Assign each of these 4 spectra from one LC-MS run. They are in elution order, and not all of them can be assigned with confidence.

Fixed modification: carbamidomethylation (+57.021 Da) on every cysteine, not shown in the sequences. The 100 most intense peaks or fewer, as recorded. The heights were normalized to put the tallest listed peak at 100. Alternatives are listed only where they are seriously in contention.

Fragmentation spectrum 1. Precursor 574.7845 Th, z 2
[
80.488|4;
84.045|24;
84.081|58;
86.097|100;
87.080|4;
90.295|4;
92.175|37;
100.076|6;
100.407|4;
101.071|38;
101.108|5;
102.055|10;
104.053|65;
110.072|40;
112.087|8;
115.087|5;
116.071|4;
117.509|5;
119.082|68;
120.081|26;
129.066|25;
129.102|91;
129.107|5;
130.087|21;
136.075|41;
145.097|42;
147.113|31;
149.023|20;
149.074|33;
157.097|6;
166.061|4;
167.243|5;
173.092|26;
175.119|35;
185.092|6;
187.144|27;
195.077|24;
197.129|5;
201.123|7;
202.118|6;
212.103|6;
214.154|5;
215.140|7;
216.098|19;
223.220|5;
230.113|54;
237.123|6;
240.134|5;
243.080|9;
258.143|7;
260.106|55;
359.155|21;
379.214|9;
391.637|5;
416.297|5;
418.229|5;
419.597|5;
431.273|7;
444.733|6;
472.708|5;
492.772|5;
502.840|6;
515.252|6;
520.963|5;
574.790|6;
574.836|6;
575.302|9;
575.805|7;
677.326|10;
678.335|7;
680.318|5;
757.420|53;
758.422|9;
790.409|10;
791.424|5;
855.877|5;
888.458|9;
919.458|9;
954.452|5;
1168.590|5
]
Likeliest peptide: TQELMQAAQ[+0.9840]K (95%)
Share of listed intensity explained: 42%; Source protein: Chaperone protein DnaK (dnaK, B6EKA1); Species: Aliivibrio salmonicida
Assignments: 84.045 is immonium E-H2O, 84.081 is immonium K-NH3, 86.097 is immonium L/I, 101.071 is immonium Q, 101.108 is immonium K, 102.055 is immonium E, 104.053 is immonium M, 129.102 is y1-H2O, 130.087 is y1-NH3, 147.113 is y1, 202.118 is a2, 212.103 is b2-H2O, 230.113 is b2, 258.143 is y2-H2O, 359.155 is b3, 418.229 is y4, 515.252 is y9-H2O++, 677.326 is y6, 678.335 is y6 M+1, 790.409 is y7, 919.458 is y8

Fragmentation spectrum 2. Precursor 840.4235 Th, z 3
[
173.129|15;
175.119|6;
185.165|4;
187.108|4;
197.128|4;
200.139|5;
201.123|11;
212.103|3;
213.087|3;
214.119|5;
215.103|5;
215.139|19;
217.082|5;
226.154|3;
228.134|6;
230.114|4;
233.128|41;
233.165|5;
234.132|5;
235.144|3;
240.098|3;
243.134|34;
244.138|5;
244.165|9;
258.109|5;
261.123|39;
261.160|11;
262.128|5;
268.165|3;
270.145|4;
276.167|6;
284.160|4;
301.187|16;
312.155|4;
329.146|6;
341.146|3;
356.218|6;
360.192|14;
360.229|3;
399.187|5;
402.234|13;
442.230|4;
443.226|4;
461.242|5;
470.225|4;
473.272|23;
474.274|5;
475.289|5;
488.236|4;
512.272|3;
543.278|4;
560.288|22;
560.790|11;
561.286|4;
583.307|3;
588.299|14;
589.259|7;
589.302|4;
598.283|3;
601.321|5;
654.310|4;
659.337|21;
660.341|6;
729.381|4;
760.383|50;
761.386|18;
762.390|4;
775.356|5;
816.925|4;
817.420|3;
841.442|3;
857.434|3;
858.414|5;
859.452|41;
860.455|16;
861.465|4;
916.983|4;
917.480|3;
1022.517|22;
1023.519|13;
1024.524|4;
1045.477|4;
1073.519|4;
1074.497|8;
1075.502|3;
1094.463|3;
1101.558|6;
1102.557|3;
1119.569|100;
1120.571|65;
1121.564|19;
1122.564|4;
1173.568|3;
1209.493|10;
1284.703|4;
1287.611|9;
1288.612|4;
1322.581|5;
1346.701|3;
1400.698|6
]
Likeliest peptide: IELSSAQQ[+0.9840]TDVNLPYVTADATGPK (85%) or IELSSAQ[+0.9840]QTDVNLPYVTADATGPK (5%)
Share of listed intensity explained: 81%; Source protein: Chaperone protein DnaK (dnaK, B6EKA1); Species: Aliivibrio salmonicida
Assignments for the first candidate: 173.129 is LS-CO internal, 187.108 is DV-CO internal, 201.123 is LS internal, 212.103 is ATG-H2O internal, 214.119 is VN internal, 215.103 is DV internal, 215.139 is a2, 217.082 is TD internal, 226.154 is y2-H2O, 228.134 is y5-H2O++, 230.114 is ATG internal, 233.128 is PY-CO internal, 234.132 is PY-CO internal M+1, 243.134 is b2, 244.138 is b2 M+1, 244.165 is y2, 258.109 is QQ[+0.9840] internal, 261.123 is PY internal, 262.128 is PY internal M+1, 284.160 is y3-NH3, 301.187 is y3, 329.146 is AQQ[+0.9840] internal, 356.218 is b3, 360.192 is PYV internal, 402.234 is y4, 442.230 is DVNL internal, 461.242 is PYVT internal, 473.272 is y5, 474.274 is y5 M+1, 512.272 is b5-H2O, 560.288 is y11++, 560.790 is y11++ M+1, 583.307 is b6-H2O, 588.299 is y6, 589.302 is y6 M+1, 601.321 is b6, 659.337 is y7, 660.341 is y7 M+1, 729.381 is b7, 760.383 is y8, 761.386 is y8 M+1, 762.390 is y8 M+2, 858.414 is b8, 859.452 is y9, 860.455 is y9 M+1, 861.465 is y9 M+2, 1022.517 is y10, 1023.519 is y10 M+1, 1024.524 is y10 M+2, 1073.519 is y21-H2O++, 1074.497 is b10, 1075.502 is b10 M+1, 1101.558 is y11-H2O, 1102.557 is y11-H2O M+1, 1119.569 is y11, 1120.571 is y11 M+1, 1173.568 is b11, 1287.611 is b12, 1288.612 is b12 M+1, 1346.701 is y13, 1400.698 is b13

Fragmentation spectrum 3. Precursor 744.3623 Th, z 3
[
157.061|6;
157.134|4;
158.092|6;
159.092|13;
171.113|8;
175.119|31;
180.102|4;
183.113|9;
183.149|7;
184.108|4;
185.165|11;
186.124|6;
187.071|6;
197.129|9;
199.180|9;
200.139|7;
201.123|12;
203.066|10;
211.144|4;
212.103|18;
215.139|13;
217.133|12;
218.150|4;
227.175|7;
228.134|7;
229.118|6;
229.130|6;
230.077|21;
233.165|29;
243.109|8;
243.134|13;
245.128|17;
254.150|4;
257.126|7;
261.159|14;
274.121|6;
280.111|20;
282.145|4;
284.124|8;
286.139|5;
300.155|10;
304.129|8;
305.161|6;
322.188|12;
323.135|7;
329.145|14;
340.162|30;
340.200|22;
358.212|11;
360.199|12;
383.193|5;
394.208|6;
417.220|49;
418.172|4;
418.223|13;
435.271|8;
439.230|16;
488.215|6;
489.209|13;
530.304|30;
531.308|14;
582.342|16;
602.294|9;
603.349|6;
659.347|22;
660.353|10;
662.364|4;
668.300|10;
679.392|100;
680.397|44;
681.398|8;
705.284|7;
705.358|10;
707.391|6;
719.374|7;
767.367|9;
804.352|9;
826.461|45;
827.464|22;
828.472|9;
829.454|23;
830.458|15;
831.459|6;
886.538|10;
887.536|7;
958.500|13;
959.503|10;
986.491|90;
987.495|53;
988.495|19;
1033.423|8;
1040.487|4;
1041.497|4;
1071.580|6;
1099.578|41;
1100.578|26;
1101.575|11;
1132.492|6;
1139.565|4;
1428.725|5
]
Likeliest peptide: SDYPNQVN[+0.9840]NVLCFPFIFR (50%) or SDYPNQVNN[+0.9840]VLCFPFIFR (45%)
Source protein: NADP-dependent malic enzyme (maeB, B6EMM5); Species: Aliivibrio salmonicida
Assignments for the first candidate: 158.092 is y1-NH3, 175.119 is y1, 203.066 is b2, 305.161 is y2-NH3, 322.188 is y2, 329.145 is VN[+0.9840]N internal, 340.162 is PNQ internal, 340.200 is y5++, 358.212 is PFI internal, 435.271 is y3, 439.230 is PNQV internal, 582.342 is y4, 662.364 is y5-NH3, 668.300 is PNQVN[+0.9840]N internal, 679.392 is y5, 680.397 is y5 M+1, 681.398 is y5 M+2, 705.284 is b6, 804.352 is b7, 826.461 is y6, 827.464 is y6 M+1, 828.472 is y6 M+2, 986.491 is y7, 987.495 is y7 M+1, 988.495 is y7 M+2, 1033.423 is b9, 1099.578 is y8, 1100.578 is y8 M+1, 1101.575 is y8 M+2, 1132.492 is b10

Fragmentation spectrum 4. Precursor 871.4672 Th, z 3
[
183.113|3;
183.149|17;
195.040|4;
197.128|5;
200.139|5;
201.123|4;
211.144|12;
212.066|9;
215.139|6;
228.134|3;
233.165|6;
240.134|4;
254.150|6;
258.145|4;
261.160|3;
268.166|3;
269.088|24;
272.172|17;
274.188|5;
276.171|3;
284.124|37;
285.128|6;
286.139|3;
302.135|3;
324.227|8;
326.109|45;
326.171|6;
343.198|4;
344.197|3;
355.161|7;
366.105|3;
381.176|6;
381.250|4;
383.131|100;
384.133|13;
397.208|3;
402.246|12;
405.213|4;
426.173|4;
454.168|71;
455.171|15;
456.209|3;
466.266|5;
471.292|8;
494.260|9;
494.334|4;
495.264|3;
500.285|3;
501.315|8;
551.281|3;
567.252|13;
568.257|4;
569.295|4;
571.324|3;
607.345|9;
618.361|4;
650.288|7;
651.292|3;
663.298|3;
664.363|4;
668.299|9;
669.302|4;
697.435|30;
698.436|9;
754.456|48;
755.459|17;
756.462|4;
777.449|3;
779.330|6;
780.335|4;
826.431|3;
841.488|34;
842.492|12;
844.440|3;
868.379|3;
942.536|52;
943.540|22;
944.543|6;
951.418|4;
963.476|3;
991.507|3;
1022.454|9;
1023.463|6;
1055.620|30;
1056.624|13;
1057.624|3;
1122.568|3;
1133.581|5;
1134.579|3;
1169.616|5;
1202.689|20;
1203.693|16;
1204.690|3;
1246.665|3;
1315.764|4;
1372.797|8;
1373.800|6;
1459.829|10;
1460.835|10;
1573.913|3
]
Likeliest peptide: N[-17.0265]NGGGALTEATALSGLFITSGPVVQVR (20%) or NN[-17.0265]GGGALTEATALSGLFITSGPVVQVR (20%)
Assignments for the first candidate: 183.113 is LS-H2O internal, 195.040 is b2-NH3, 197.128 is PV internal, 200.139 is VQ-CO internal, 201.123 is LS internal, 212.066 is b2, 215.139 is LT internal, 228.134 is VQ internal, 233.165 is LF-CO internal, 240.134 is LSG-H2O internal, 254.150 is GPV internal, 258.145 is LSG internal, 261.160 is LF internal, 269.088 is b3, 274.188 is y2, 284.124 is TEA-H2O internal, 285.128 is TEA-H2O internal M+1, 302.135 is TEA internal, 326.109 is b4, 343.198 is GALT internal, 366.105 is b5-NH3, 383.131 is b5, 384.133 is b5 M+1, 402.246 is y3, 405.213 is SGLF internal, 426.173 is a6, 454.168 is b6, 455.171 is b6 M+1, 501.315 is y4, 567.252 is b7, 568.257 is b7 M+1, 650.288 is b8-H2O, 651.292 is b8-H2O M+1, 668.299 is b8, 669.302 is b8 M+1, 697.435 is y6, 698.436 is y6 M+1, 754.456 is y7, 755.459 is y7 M+1, 756.462 is y7 M+2, 779.330 is b9-H2O, 780.335 is b9-H2O M+1, 841.488 is y8, 842.492 is y8 M+1, 868.379 is b10, 942.536 is y9, 943.540 is y9 M+1, 944.543 is y9 M+2, 951.418 is b11-H2O, 1022.454 is b12-H2O, 1023.463 is b12-H2O M+1, 1055.620 is y10, 1056.624 is y10 M+1, 1057.624 is y10 M+2, 1202.689 is y11, 1203.693 is y11 M+1, 1204.690 is y11 M+2, 1315.764 is y12, 1372.797 is y13, 1373.800 is y13 M+1, 1459.829 is y14, 1460.835 is y14 M+1

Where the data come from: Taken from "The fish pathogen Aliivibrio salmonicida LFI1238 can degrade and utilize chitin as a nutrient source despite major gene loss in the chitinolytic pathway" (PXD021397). Biological source: Aliivibrio salmonicida LFI1238. Protease for the digest: trypsin. Peptides were fragmented with HCD and the spectra were recorded on Q Exactive.